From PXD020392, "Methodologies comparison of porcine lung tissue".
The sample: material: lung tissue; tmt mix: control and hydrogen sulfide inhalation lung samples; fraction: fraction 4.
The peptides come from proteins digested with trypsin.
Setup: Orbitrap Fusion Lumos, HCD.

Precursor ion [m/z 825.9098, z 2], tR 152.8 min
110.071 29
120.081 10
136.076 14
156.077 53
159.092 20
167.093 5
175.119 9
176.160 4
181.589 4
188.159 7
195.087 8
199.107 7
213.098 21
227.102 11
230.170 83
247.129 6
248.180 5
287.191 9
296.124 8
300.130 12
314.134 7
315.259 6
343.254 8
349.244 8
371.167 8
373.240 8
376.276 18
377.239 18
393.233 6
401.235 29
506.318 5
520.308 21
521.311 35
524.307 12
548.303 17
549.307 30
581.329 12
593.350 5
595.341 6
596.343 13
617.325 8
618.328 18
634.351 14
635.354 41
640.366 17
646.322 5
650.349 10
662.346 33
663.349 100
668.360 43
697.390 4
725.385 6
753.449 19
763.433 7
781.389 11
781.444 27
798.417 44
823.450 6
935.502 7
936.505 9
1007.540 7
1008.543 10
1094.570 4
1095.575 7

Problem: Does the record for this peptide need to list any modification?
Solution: Yes. Modification list: a TMT 6/10/11-plex tag on the N-terminus.

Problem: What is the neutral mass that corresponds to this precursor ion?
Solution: Result 1649.805 Da; calc: (m/z − 1.00728) × 2.

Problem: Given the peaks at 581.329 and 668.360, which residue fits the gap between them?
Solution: Here the gap is 87.031, a match for serine (S) with its residue mass of 87.032.

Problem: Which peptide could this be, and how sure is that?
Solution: [+229.1629]-FFGSLPESWASGH
Match probability: 99%
Could also be: none

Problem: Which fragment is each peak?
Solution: {"156.077": "y1 +H", "213.098": "y2 +G", "300.130": "y3 +S", "371.167": "y4 +A", "377.239": "b1 +[+229.1629]-F", "524.307": "b2 +F", "581.329": "b3 +G", "668.360": "b4 +S", "781.444": "b5 +L", "1007.540": "b7 +PE", "1094.570": "b8 +S", "195.087": "y2-H2O", "650.349": "b4-H2O", "763.433": "b5-H2O", "349.244": "a1", "640.366": "a4", "753.449": "a5", "296.124": "int. PES-H2O", "314.134": "int. PES", "110.071": "immonium H", "120.081": "immonium F", "159.092": "immonium W", "230.170": "tag ion"}

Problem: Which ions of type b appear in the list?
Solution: b1, b2, b3, b4, b5, b7 and b8.

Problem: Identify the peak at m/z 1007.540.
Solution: m/z 1007.540 corresponds to b7, i.e. the first 7 residues (FFGSLPE), charge 1+.